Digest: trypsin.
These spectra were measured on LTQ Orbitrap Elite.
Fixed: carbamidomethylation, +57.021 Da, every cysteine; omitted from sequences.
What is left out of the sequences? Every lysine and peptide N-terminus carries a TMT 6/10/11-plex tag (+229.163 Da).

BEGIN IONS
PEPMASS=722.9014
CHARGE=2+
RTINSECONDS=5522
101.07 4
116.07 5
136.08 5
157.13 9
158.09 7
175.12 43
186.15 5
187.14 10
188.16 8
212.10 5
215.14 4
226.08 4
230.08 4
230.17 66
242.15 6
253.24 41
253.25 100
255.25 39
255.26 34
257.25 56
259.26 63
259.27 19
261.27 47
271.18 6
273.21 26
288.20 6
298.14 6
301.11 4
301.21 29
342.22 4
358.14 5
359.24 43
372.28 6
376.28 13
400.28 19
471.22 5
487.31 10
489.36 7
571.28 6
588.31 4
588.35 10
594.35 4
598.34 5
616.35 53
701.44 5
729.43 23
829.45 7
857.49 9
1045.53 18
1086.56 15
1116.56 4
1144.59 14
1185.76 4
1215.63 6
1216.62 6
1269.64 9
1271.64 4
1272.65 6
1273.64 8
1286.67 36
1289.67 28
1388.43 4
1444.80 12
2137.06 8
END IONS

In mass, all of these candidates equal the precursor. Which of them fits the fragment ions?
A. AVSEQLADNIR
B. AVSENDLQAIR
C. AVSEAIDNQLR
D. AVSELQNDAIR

(D)
b and y ions matched to peaks: 11 for A, 11 for B, 9 for C and 14 for D.

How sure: 99%
Interpreted peaks: 101.07 (Imm-Q), 158.09 (y1-NH3), 175.12 (y1), 230.17 (cleaved tag), 271.18 (y2-NH3), 273.21 (a1), 288.20 (y2), 301.11 (internal NDA), 301.21 (b1), 342.22 (y3-NH3), 358.14 (internal QND), 359.24 (y3), 372.28 (a2), 400.28 (b2), 471.22 (internal LQND), 487.31 (b3), 571.28 (y5-NH3), 588.31 (y5), 588.35 (a4), 598.34 (b4-H2O), 616.35 (b4), 701.44 (a5), 729.43 (b5), 829.45 (y7), 857.49 (b6), 1045.53 (y9), 1086.56 (b8), 1144.59 (y10), 1444.80 (precursor)